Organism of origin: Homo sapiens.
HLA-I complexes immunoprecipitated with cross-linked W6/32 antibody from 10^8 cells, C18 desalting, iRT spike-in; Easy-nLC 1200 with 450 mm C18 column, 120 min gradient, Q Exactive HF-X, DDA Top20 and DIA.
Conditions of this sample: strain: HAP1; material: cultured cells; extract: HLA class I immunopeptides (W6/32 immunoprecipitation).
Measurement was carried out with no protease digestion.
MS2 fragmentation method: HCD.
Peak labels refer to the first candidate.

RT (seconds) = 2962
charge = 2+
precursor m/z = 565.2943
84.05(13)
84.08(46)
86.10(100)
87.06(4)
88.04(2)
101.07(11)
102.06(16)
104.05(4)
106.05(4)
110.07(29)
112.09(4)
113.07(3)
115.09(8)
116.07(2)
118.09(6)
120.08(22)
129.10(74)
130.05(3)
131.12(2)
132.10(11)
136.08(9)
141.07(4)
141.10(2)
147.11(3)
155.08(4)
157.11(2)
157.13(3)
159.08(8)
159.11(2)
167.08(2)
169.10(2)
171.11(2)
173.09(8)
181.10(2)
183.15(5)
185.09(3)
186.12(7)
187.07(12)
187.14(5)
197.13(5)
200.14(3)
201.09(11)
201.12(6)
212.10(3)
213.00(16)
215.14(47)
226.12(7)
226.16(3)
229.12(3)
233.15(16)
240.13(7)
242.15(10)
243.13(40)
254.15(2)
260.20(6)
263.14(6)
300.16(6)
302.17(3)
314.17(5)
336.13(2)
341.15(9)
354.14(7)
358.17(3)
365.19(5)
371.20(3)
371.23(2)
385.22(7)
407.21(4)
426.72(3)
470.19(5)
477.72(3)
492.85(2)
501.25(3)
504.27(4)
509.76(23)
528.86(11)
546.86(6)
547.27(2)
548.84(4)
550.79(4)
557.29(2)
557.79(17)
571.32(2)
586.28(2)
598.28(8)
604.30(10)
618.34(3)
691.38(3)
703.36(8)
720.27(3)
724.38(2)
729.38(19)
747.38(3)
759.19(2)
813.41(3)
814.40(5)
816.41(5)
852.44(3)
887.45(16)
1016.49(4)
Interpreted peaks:
y1 +L 132.10
y2 +K 260.20
y4 +DE 504.27
y6 +PQ 729.38
y6(2+) 365.19
y7 +S 816.41
y8 +A 887.45
y9 +E 1016.49
b2 +LE 243.13
b3 +A 314.17
y3-18 371.23
a2 215.14
internal-PQD 341.15
internal-PQDE 470.19
internal-PQDEK 598.28
immonium E-18 84.05
immonium K-17 84.08
immonium L/I 86.10
immonium D 88.04
immonium Q 101.07
immonium E 102.06
Suggested sequence: LEASPQDEKL
Chance of being right: 99%
Modifications: none | Mass error: +6.9 ppm | Cleavages seen: 7 of 9 | Taxon: Homo sapiens